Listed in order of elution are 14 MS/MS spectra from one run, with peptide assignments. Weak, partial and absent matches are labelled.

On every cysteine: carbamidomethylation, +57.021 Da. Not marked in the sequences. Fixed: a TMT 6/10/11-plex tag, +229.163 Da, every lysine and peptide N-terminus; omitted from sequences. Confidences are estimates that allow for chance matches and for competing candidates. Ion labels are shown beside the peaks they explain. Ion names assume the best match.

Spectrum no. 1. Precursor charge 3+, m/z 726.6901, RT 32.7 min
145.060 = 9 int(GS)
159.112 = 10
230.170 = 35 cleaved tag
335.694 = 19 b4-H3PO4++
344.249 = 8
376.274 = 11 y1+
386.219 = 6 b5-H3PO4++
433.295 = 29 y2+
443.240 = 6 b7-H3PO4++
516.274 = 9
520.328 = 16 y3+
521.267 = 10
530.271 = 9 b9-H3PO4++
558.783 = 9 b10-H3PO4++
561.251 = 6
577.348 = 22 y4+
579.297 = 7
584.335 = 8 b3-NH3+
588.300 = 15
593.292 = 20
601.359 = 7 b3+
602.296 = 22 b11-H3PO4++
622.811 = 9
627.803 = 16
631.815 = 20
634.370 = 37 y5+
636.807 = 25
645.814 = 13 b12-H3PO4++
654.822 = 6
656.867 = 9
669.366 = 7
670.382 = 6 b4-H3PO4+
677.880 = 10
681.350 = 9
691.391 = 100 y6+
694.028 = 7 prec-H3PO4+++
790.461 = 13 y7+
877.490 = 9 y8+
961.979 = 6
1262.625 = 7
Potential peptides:
1) RTNS[Phospho]TGGSSGSSVGGGSGK [probable]
Modifications: phosphorylation on S4; Elemental formula: C77[13C]8H147N26[15N]2O36P; Theoretical neutral mass: 2177.0479 Da; Protein: ELKS/Rab6-interacting/CAST family member 1 (ERC1, Q8IUD2)

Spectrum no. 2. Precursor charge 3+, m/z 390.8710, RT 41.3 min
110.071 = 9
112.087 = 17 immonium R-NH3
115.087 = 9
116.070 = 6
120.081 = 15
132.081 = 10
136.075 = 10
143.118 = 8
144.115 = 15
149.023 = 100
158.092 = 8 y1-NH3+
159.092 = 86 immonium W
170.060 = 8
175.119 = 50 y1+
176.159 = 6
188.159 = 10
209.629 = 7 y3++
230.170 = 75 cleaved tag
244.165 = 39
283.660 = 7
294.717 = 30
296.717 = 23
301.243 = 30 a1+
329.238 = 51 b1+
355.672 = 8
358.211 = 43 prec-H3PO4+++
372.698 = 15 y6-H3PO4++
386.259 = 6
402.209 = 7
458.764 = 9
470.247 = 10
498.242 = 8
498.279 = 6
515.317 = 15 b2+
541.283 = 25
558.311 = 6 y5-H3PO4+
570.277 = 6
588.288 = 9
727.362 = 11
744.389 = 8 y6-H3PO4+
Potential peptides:
1) VWAS[Phospho]SRR [likely]
2) VWASS[Phospho]RR [unlikely]
Too few site-determining ions to place the modification firmly.
Protein: Intron Large complex component GCFC2 (GCFC2, P16383)

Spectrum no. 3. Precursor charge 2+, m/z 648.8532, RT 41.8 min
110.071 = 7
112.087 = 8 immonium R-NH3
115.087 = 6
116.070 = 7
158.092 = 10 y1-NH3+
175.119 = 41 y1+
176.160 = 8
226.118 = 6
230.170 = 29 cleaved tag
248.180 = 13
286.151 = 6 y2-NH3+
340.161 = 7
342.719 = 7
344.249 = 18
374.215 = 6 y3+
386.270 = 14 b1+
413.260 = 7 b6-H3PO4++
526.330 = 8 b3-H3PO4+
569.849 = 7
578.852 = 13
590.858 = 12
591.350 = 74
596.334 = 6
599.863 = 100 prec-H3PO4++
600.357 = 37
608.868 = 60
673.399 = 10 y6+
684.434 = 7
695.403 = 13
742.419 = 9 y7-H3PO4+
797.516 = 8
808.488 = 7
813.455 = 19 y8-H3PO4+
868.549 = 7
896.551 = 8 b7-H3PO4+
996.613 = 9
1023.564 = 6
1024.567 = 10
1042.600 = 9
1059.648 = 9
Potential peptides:
1) RAS[Phospho]SVLAQR [probable]
Modifications: phosphorylation on S3; Elemental formula: C48[13C]4H95N17[15N]O18P; Theoretical neutral mass: 1295.6914 Da; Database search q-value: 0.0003; Protein: Etoposide-induced protein 2.4 homolog (EI24, O14681)

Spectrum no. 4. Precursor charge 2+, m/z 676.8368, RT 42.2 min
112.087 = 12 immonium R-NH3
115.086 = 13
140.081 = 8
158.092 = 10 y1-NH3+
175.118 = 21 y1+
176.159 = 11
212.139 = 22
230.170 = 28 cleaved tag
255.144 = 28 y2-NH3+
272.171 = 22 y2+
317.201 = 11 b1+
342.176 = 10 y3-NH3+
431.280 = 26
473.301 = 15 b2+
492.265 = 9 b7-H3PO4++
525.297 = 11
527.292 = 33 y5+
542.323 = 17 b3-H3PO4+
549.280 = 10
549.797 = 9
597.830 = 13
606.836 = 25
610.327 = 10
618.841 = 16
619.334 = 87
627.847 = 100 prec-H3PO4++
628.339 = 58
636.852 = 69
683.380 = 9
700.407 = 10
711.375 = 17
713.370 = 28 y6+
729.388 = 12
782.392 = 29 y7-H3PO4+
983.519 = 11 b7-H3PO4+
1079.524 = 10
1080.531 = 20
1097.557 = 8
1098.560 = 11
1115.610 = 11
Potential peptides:
1) SRS[Phospho]WPASPR [confident]
Modifications: phosphorylation on S3; Elemental formula: C53[13C]4H91N17[15N]O18P; Theoretical neutral mass: 1351.6601 Da; Protein: Prostate tumor-overexpressed gene 1 protein (PTOV1, Q86YD1)

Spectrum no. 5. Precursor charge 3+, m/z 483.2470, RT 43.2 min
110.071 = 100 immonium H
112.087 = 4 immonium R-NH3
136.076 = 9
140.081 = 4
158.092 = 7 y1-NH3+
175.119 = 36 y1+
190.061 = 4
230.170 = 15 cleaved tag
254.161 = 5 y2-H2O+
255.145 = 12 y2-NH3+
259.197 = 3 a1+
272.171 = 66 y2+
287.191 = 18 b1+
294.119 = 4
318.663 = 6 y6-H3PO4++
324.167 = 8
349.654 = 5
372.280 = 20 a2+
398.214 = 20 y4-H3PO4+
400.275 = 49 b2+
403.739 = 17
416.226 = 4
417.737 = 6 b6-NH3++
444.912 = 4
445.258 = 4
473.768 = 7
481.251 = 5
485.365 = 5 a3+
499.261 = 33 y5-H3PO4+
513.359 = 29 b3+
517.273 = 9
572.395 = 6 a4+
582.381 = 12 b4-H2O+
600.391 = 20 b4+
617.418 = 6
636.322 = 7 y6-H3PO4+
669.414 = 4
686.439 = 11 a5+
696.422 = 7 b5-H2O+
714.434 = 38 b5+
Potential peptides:
1) GLLSNHTGS[Phospho]PR [probable]
2) GLLSNHT[Phospho]GSPR [unlikely]
Too few site-determining ions to place the modification firmly.
Modifications: phosphorylation on S9; Elemental formula: C55[13C]4H100N18[15N]O21P; Theoretical neutral mass: 1446.7183 Da; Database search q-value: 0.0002; Protein: Chromatin assembly factor 1 subunit A (CHAF1A, Q13111)

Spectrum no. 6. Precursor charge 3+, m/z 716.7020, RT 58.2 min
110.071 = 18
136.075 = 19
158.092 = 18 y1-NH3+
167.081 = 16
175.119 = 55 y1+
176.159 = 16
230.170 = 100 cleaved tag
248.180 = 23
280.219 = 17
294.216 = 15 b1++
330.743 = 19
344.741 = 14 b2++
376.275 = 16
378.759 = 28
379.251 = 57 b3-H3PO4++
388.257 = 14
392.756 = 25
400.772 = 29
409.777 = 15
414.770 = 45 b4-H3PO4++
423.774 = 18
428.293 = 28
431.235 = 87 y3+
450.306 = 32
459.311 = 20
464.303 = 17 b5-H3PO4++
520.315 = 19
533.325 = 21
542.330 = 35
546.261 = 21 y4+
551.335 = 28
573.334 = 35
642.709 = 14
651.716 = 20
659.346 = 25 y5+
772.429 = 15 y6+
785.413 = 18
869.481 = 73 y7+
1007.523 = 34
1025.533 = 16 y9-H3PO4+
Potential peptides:
1) KTS[Phospho]AVSS[Phospho]PLLDQQR [probable]
2) KTS[Phospho]AVS[Phospho]SPLLDQQR [unlikely]
Too few site-determining ions to place the modification firmly.
Modifications: phosphorylation on S3 and phosphorylation on S7; Elemental formula: C80[13C]8H154N22[15N]2O33P2; Theoretical neutral mass: 2147.0794 Da; Protein: Zinc finger CCCH domain-containing protein 13 (ZC3H13, Q5T200)

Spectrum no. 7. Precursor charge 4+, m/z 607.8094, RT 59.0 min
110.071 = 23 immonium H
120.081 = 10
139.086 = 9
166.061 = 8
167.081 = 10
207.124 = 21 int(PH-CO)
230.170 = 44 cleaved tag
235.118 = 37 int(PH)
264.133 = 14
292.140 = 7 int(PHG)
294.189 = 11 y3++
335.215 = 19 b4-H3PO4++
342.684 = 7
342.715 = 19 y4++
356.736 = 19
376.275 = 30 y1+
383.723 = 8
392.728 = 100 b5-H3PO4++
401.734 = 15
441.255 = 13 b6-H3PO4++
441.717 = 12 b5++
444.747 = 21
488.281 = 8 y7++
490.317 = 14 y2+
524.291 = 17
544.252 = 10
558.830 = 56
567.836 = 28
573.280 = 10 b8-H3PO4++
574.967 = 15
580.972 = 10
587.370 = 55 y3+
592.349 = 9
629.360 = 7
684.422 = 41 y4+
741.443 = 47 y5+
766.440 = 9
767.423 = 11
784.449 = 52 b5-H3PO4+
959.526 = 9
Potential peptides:
1) RTLS[Phospho]DPPS[Phospho]PLPHGPPNK [probable]
2) RT[Phospho]LSDPPS[Phospho]PLPHGPPNK [unlikely]
Too few site-determining ions to place the modification firmly.
Modifications: phosphorylation on S4 and phosphorylation on S8; Elemental formula: C96[13C]8H170N26[15N]2O34P2; Theoretical neutral mass: 2427.2119 Da; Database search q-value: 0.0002; Protein: Arf-GAP with SH3 domain, ANK repeat and PH domain-containing protein 1 (ASAP1, Q9ULH1)

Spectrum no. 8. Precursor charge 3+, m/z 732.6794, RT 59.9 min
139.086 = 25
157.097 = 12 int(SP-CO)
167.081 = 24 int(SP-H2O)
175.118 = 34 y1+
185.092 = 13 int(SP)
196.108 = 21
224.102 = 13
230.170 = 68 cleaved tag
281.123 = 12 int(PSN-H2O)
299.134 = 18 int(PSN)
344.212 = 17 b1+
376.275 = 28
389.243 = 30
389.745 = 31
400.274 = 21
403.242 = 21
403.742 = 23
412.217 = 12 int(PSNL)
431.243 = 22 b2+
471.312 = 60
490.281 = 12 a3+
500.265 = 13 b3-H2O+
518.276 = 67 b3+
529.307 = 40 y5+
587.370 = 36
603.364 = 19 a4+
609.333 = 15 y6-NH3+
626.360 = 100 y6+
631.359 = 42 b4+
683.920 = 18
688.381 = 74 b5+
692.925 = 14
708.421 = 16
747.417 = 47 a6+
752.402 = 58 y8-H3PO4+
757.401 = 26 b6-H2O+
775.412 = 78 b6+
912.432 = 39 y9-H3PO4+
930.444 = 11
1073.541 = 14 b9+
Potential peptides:
1) NSSLGSPSNLCGS[Phospho]PPGSIR [confident]
Modifications: phosphorylation on S13; Elemental formula: C84[13C]4H148N26[15N]O34PS; Theoretical neutral mass: 2195.0245 Da; Protein: RING finger protein unkempt homolog (UNK, Q9C0B0)

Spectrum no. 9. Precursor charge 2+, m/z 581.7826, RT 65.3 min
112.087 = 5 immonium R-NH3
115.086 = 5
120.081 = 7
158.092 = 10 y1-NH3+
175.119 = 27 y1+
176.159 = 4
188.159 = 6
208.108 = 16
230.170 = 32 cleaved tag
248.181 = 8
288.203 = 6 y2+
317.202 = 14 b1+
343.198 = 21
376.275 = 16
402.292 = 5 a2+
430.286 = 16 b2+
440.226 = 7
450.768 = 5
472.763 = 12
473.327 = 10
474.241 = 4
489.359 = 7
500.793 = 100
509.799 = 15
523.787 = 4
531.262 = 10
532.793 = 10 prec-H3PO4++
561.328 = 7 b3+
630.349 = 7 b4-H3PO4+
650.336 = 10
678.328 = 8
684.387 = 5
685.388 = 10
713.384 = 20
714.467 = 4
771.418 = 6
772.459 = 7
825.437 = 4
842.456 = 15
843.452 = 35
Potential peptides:
1) SLMS[Phospho]M[Oxidation]IR [confident]
Modifications: phosphorylation on S4 and oxidation on M5; Elemental formula: C42[13C]4H85N11[15N]O16PS2; Theoretical neutral mass: 1161.5490 Da; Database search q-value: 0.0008; Protein: Shootin-1 (SHTN1, A0MZ66)

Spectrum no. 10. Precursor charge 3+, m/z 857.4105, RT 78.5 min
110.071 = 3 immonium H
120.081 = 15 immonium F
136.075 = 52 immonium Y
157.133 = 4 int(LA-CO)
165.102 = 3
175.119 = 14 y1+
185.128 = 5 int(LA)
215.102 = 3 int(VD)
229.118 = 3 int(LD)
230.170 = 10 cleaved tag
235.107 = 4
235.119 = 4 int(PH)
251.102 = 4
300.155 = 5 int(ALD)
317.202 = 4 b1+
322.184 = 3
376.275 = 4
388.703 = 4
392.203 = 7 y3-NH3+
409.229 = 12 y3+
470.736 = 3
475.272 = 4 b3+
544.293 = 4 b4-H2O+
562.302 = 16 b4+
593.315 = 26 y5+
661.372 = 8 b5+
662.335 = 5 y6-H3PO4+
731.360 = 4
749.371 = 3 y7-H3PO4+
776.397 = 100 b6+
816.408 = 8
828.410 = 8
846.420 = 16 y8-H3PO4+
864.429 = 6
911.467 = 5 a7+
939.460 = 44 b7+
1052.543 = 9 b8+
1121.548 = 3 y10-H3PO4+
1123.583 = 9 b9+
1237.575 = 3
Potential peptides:
1) STGSVDYLALDFQPSS[Phospho]PSPHR [probable]
Modifications: phosphorylation on S16; Elemental formula: C107[13C]4H170N28[15N]O39P; Theoretical neutral mass: 2569.2053 Da; Protein: GRB2-associated-binding protein 2 (GAB2, Q9UQC2)

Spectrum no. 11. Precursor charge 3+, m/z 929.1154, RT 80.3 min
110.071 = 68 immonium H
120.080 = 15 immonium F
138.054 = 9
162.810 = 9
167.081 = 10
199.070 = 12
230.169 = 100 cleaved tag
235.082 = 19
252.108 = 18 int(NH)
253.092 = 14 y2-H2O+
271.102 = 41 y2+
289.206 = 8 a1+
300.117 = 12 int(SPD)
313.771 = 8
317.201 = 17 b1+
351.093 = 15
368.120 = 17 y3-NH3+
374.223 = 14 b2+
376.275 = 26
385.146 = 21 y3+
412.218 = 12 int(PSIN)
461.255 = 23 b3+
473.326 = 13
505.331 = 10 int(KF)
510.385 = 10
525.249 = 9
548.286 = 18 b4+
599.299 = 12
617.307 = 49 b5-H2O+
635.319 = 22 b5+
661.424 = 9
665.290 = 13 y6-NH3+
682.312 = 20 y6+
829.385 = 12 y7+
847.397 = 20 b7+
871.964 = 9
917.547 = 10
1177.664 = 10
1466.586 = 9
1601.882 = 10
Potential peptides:
1) SGSSSPDS[Phospho]EITELKFPSINHD [possible]
2) SGSSSPDSEIT[Phospho]ELKFPSINHD [unlikely]
Too few site-determining ions to place the modification firmly.
Protein: CTP synthase 1 (CTPS1, P17812)

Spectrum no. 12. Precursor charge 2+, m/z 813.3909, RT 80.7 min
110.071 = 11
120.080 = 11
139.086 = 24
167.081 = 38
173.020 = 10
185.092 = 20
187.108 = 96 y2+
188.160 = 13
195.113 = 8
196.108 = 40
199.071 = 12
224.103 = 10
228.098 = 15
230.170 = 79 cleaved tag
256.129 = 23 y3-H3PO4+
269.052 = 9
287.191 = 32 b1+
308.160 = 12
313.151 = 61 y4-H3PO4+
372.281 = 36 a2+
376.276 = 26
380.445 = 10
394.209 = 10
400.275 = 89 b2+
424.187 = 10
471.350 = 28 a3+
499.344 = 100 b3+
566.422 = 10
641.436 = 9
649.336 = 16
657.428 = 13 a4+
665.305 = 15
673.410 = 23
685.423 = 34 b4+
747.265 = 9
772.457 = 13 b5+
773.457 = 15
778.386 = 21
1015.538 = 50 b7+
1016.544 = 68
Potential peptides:
1) GLVWSQDVTGS[Phospho]PA [probable]
Modifications: phosphorylation on S11; Elemental formula: C66[13C]4H110N16[15N]O25P; Theoretical neutral mass: 1624.7701 Da

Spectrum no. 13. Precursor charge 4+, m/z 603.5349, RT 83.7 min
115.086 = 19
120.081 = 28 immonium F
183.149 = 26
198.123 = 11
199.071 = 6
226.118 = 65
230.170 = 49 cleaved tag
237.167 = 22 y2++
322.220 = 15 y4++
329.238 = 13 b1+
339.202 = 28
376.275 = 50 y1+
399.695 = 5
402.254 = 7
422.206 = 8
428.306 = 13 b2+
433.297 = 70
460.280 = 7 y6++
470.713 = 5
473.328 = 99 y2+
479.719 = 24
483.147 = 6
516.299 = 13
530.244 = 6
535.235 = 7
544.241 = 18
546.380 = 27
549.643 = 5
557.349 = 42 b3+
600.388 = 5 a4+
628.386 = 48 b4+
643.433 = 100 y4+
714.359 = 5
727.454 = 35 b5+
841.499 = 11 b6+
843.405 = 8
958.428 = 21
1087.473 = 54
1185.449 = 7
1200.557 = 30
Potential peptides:
1) VVEAVNS[Phospho]DS[Phospho]DSEFGIPK [unlikely]
2) VVEAVNSDS[Phospho]DS[Phospho]EFGIPK [unlikely]
3) VVEAVNS[Phospho]DSDS[Phospho]EFGIPK [unlikely]
Too few site-determining ions to place the modification firmly.
Protein: DNA topoisomerase 2-beta (TOP2B, Q02880)

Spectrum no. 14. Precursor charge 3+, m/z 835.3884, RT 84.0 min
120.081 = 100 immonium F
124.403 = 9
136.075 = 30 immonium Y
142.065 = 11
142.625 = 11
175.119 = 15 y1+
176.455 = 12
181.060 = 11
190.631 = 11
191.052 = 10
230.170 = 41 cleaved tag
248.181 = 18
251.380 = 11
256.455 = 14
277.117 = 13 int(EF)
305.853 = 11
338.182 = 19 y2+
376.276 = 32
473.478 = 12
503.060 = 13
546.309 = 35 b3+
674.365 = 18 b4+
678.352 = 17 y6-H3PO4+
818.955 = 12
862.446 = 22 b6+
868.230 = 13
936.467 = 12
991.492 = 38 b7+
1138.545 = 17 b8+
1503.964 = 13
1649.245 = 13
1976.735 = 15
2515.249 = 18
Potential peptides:
1) TTNQSTEFLSFQDAS[Phospho]SLYR [possible]
2) TTNQSTEFLSFQDASS[Phospho]LYR [possible]
Too few site-determining ions to place the modification firmly.
Protein: SLIT and NTRK-like protein 6 (SLITRK6, Q9H5Y7)

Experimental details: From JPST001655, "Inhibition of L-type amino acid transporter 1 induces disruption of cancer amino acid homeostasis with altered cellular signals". The specimen is from Homo sapiens. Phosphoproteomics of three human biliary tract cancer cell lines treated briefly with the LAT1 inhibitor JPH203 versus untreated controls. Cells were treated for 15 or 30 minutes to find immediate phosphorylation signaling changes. Tryptic phosphopeptides enriched by Fe(III)-IMAC, TMT 10-plex labeled, mixed, high pH C18 fractionated; nano LC-MS/MS on Q Exactive, MS2-based TMT quantitation. The sample: material: biliary tract cancer cells; strain: KKU-100; time: 30 min; extract: Fe(III)-IMAC phosphopeptide enrichment. Protease for the digest: trypsin. Run on Q Exactive.